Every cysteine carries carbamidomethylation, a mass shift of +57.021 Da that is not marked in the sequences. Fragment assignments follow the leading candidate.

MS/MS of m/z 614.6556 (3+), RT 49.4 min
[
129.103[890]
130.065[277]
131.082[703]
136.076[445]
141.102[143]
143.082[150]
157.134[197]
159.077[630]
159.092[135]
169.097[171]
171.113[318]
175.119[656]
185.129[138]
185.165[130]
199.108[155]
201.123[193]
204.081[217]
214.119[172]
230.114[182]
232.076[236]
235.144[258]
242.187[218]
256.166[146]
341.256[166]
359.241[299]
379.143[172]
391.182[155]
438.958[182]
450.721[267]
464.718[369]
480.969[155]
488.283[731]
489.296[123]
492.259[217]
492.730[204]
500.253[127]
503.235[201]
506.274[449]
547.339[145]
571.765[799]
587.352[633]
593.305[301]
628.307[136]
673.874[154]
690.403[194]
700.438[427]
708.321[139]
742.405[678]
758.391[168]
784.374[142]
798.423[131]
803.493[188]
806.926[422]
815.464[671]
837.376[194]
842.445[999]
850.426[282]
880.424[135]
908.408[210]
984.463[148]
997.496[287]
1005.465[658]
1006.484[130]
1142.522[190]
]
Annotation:
y1: 175.119
y3: 359.241
y4: 488.283
y5: 587.352
y6: 700.438
y7: 815.464
y11++: 673.874
y12++: 742.405
y13++: 806.926
y14++: 842.445
b2: 159.077
b3: 230.114
b7++: 391.182
b8++: 464.718
b10: 1142.522
b10++: 571.765
b11++: 628.307
a2: 131.082
int AA: 143.082
int AL-CO: 157.134
int AL: 185.129
ID: SAAEHREFVDLVEALR
How sure: firm, 99%
Runners-up: -
Formula: C80H128N24O26
Calculated mass: 1840.9432 Da
Error: +1.0 ppm
Bond coverage: 12 of 15
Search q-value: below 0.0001
Source protein: Acyl-coenzyme A thioesterase THEM4 (FRAAL4781, Q0RGG5)
Position in protein: 3-18
Neutral mass: 1840.945 Da
Residues whose order the peaks leave open: S1-A2, R6-E7, A14-L15

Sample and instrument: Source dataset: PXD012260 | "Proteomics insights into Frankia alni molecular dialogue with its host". The sample under study is from Frankia alni ACN14a. The sample: strain: ACN14a. The digesting enzyme was trypsin. The mass spectrometer was Q Exactive.